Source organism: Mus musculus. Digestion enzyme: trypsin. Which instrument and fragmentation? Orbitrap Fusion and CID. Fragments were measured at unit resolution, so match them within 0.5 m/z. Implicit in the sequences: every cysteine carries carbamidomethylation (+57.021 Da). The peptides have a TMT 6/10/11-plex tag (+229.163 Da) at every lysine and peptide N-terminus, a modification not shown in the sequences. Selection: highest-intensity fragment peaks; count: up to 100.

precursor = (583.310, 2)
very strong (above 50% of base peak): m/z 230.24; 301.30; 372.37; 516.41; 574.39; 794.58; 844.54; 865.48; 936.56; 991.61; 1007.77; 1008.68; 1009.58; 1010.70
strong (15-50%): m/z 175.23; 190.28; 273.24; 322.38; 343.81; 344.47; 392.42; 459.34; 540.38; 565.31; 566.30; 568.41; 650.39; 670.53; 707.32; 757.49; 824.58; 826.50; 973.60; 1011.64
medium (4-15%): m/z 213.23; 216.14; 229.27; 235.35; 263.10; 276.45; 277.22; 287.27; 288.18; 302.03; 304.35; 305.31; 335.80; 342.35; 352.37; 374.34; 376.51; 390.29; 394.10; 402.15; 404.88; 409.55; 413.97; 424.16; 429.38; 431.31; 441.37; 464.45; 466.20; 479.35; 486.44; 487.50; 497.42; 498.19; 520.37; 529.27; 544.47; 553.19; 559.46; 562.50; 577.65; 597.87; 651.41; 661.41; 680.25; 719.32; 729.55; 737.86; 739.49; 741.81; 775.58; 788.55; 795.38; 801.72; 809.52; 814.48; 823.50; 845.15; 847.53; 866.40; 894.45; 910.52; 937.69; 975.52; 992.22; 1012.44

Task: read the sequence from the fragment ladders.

With m/z 583.310 and charge 2+, the precursor has a neutral mass of 1164.605 Da.

y series, reading in from the C-terminus, initial value water plus a proton (19.018):
y1 175.23: +156.21 = R
y2 322.38: +147.15 = F
y? 650.39: +328.01 = an unresolved gap
y? 707.32: +56.93 = G
y? 794.58: +87.26 = S
y? 865.48: +70.90 = A
Final y -> MH+: 300.13 = A with the terminal +229.16

Take a proton (1.007) as the start and read the b series from the N-terminus:
b1 301.30: +300.29 = A with the terminal +229.16
b2 372.37: +71.07 = A
b3 459.34: +86.97 = S
b4 516.41: +57.07 = G
b6 670.53: +154.12 = a gap consistent with G + P
b7 757.49: +86.96 = S
b8 844.54: +87.05 = S
b9 991.61: +147.07 = F
Step from the last b ion to MH+ less water: 155.99 = R

These singly charged ions give only part of the sequence: AASG<gap 154.12>SSFR.

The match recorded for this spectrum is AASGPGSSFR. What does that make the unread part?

154.12 = PG (calculated 154.074)
Total: 1164.609 Da calculated, 1164.605 Da from the precursor.

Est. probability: 0.99
Explained peaks: b4 516.41, y9 865.48, b1 301.30, b2 372.37, precursor-H2O^2 574.39, b9 991.61, y8 794.58, b8 844.54, b3 459.34, b7 757.49, b6 670.53, y7 707.32, y6 650.39, y1 175.23, b8-H2O 826.50, a1 273.24, b9-H2O 973.60, y2 322.38, y8 iso1 795.38, a7 729.55, a3 431.31, b3-H2O 441.37, b7-H2O 739.49, y9 iso1 866.40, y5^2 277.22, y2-H2O 304.35, y4-NH3 479.35, y6 iso1 651.41, y9-H2O 847.53